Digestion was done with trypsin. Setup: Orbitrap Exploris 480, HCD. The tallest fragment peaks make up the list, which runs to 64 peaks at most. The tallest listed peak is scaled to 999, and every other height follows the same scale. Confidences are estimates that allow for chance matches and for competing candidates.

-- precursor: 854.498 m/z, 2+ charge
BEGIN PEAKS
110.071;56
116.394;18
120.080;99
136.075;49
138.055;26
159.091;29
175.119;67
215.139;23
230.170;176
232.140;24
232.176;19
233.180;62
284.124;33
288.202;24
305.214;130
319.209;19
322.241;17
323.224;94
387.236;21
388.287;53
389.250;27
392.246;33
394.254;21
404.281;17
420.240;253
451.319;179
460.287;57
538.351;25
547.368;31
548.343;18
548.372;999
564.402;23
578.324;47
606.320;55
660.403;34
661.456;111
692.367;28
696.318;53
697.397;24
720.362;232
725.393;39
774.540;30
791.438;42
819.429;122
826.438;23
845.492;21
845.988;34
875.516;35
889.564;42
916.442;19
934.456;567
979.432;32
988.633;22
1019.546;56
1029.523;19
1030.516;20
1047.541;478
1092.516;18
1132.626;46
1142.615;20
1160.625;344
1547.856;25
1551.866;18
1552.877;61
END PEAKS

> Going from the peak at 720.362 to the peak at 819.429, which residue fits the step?
Difference 99.067, in line with valine (V) (residue mass 99.068).

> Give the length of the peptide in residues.
Its length is 9 residues.

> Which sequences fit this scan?
  (+304.21)-DWNVDLIPK(+304.21) (prob. 99%)

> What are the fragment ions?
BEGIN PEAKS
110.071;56 [unassigned]
116.394;18 [unassigned]
120.080;99 [unassigned]
136.075;49 [unassigned]
138.055;26 [unassigned]
159.091;29 [immonium W]
175.119;67 [unassigned]
215.139;23 [unassigned]
230.170;176 [unassigned]
232.140;24 [unassigned]
232.176;19 [unassigned]
233.180;62 [unassigned]
284.124;33 [unassigned]
288.202;24 [unassigned]
305.214;130 [tag ion]
319.209;19 [unassigned]
322.241;17 [unassigned]
323.224;94 [unassigned]
387.236;21 [unassigned]
388.287;53 [unassigned]
389.250;27 [unassigned]
392.246;33 [a1]
394.254;21 [unassigned]
404.281;17 [unassigned]
420.240;253 [b1]
451.319;179 [y1]
460.287;57 [unassigned]
538.351;25 [unassigned]
547.368;31 [unassigned]
548.343;18 [unassigned]
548.372;999 [y2]
564.402;23 [unassigned]
578.324;47 [a2]
606.320;55 [b2]
660.403;34 [unassigned]
661.456;111 [y3]
692.367;28 [a3]
696.318;53 [unassigned]
697.397;24 [unassigned]
720.362;232 [b3]
725.393;39 [unassigned]
774.540;30 [y4]
791.438;42 [a4]
819.429;122 [b4]
826.438;23 [unassigned]
845.492;21 [precursor-H2O 2+]
845.988;34 [precursor-NH3 2+]
875.516;35 [unassigned]
889.564;42 [y5]
916.442;19 [b5-H2O]
934.456;567 [b5]
979.432;32 [unassigned]
988.633;22 [y6]
1019.546;56 [a6]
1029.523;19 [b6-H2O]
1030.516;20 [b6-NH3]
1047.541;478 [b6]
1092.516;18 [unassigned]
1132.626;46 [a7]
1142.615;20 [b7-H2O]
1160.625;344 [b7]
1547.856;25 [unassigned]
1551.866;18 [unassigned]
1552.877;61 [unassigned]
END PEAKS

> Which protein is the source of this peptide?
Rab GDP dissociation inhibitor alpha (GDI1, P31150), residues 71 to 79 (not unique: other genes encoding it, 1).

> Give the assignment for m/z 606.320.
You are looking at b2 at m/z 606.320, which corresponds to the first 2 residues (DW), charge 1+.

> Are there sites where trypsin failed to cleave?
Zero missed sites.